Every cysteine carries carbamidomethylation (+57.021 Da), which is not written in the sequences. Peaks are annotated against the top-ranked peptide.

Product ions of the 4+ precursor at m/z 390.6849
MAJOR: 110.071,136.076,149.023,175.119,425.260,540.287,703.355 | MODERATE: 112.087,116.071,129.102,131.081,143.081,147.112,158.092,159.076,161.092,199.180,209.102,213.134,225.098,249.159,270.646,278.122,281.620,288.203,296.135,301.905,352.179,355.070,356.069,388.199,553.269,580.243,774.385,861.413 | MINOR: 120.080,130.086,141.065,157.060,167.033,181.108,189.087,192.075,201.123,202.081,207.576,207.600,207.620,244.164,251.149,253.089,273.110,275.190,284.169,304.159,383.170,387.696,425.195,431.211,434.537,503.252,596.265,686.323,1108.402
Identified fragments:
175.119: y1
288.203: y2
425.260: y3
213.134: y3^2
540.287: y4
270.646: y4^2
703.355: y5
352.179: y5^2
774.385: y6
387.696: y6^2
861.413: y7
431.211: y7^2
686.323: y12^2
189.087: b2
158.092: y1-17
580.243: b6-18
161.092: a2
131.081: int SA-28
141.065: int SA-18
159.076: int SA
181.108: int AH-28
202.081: int SN
209.102: int AH
225.098: int HS
251.149: int HL
278.122: int SAH-18
296.135: int SAH
110.071: imm. H
112.087: imm. R-17
136.076: imm. Y
Best candidate: TSAHSNTSAYDHLR (prob. 99%)
Molecular formula: C64H98N22O24
Share of listed intensity explained: 68%
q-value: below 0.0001
Order not fixed by the main ion series: T1-S2, A3-T7

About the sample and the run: Protein digestion was performed with trypsin. MS/MS on Q Exactive, fragmentation by HCD.